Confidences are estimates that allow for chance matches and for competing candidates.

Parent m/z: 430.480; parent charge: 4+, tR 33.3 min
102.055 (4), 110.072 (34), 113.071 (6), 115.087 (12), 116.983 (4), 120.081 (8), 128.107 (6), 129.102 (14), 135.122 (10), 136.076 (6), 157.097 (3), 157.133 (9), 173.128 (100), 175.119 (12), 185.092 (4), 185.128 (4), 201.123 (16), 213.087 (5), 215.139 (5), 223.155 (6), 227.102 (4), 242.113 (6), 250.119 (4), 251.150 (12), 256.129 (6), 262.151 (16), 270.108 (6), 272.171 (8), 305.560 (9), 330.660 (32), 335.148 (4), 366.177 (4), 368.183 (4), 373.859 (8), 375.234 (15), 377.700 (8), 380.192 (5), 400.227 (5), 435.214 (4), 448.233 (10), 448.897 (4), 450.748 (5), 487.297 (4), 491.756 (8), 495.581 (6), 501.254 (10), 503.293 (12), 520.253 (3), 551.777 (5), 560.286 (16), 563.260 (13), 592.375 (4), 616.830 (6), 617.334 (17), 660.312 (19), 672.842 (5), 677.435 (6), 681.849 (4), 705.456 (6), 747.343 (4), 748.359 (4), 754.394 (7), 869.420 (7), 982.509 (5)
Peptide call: SLR(cit)ELHLDHNQISR (0.90)
Modifications: citrullination on R3 | Chemical formula: C72H119N25O24 | From protein: Fibromodulin (Fmod, P50608) | Residues: 177-190 | Species: Mus musculus | Neutral mass: 1717.891 Da
Labelled peaks:
  173.13 a2
  110.07 Imm-H
  617.33 y5
  262.15 y2
  560.29 y9^2+
  201.12 b2
  375.23 y3
  175.12 y1
  503.29 y4
  251.15 internal-LH
  491.76 y8^2+
  373.86 y9^3+
  377.70 y6^2+
  754.39 y6
  869.42 y7
  223.16 internal-LH-28
  616.83 y10^2+
  380.19 internal-ELH
  982.51 y8
  102.06 Imm-E
  448.90 b11^3+
  366.18 internal-HLD
  435.21 y7^2+

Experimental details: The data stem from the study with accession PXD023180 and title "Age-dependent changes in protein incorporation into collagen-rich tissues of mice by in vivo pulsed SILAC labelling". The sample was prepared from Mus musculus. Sample details: treatment: pulsed SILAC heavy lysine diet. The protease used was trypsin. The data were collected using HCD fragmentation.